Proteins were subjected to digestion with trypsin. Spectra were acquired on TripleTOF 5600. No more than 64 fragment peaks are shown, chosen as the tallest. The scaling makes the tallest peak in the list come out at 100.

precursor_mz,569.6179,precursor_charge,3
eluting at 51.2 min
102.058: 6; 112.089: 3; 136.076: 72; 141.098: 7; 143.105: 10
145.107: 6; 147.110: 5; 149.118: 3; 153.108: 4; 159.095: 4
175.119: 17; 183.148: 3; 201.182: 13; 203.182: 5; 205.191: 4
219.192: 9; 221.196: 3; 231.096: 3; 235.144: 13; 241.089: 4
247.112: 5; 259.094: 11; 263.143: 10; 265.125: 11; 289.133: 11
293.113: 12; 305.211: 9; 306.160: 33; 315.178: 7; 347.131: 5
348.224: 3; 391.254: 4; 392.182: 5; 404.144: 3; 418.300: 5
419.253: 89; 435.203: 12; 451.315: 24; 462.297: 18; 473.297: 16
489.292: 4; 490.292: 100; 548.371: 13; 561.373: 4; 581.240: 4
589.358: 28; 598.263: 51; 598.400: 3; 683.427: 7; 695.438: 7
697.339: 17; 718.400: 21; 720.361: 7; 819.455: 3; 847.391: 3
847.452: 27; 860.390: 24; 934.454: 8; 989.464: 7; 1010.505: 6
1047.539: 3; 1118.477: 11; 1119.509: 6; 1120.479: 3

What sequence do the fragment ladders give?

The precursor ion at m/z 569.6179 carries charge 3+, so its neutral mass is 1705.832 Da.

y series, C-terminal end first, starting from the mass of water plus a proton (19.018):
y1 175.119: +156.101 = R
y2 306.160: +131.041 = M
y3 435.203: +129.043 = E
y4 598.263: +163.060 = Y
y5 697.339: +99.076 = V
y6 860.390: +163.051 = Y
y8 1118.477: +258.087 = maybe E + E
Delta (MH+ - last y): 588.36 = a mass that would fit Q + R, after taking off the terminal +304.21

The b series is read from the N-terminus and starts from a proton (1.007):
b1 419.253: +418.246 = N with the terminal +304.21
b2 490.292: +71.039 = A
b3 589.358: +99.066 = V
b4 718.400: +129.042 = E
b5 847.452: +129.052 = E
b6 1010.505: +163.053 = Y

The match is the peptide [+304.2054]-NAVEEYVYEMR. Its calculated mass is 1705.829 Da.

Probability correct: 99%
Identified fragments:
mz,ion
136.076,imm(Y)
175.119,y1
231.096,int(EE-CO)
259.094,int(EE)
289.133,y2-NH3
293.113,int(EY)
305.211,tag ion
306.160,y2
391.254,a1
392.182,int(EYV)
419.253,b1
435.203,y3
462.297,a2
490.292,b2
561.373,a3
581.240,y4-NH3
589.358,b3
598.263,y4
697.339,y5
718.400,b4
847.452,b5
860.390,y6
1010.505,b6
1118.477,y8